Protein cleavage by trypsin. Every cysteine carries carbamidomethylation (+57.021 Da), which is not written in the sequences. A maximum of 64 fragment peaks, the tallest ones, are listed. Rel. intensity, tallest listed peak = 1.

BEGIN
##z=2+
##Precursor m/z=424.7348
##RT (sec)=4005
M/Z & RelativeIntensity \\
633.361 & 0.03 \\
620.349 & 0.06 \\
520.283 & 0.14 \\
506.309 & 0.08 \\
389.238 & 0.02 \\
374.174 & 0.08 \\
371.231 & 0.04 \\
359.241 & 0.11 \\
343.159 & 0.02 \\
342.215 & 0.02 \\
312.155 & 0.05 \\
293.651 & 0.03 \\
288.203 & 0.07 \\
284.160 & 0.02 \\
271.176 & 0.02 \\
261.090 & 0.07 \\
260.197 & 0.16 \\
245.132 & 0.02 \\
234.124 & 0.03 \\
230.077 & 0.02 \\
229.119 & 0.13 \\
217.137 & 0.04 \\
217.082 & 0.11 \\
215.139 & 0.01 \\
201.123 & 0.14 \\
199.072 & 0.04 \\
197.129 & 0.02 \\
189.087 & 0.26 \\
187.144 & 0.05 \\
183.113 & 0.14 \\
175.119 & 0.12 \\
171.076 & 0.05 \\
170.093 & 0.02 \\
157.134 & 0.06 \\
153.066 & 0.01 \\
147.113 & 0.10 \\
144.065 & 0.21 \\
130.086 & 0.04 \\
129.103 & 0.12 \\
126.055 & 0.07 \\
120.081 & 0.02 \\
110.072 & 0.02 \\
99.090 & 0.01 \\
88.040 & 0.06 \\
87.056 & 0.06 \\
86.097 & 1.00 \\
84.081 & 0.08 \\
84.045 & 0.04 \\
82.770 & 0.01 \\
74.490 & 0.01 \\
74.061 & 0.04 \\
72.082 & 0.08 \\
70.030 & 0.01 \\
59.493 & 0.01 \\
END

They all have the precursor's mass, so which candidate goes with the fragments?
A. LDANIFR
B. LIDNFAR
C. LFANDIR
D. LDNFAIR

The answer is LDNFAIR, option D.

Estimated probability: 0.98
Assignments: {"y1": 175.119, "y2": 288.203, "y3": 359.241, "y4": 506.309, "y5": 620.349, "b2": 229.119, "b3": 343.159, "y2-NH3": 271.176, "y3-NH3": 342.215, "a2": 201.123, "int DN": 230.077, "imm L/I": 86.097, "imm N": 87.056, "imm D": 88.040, "imm F": 120.081}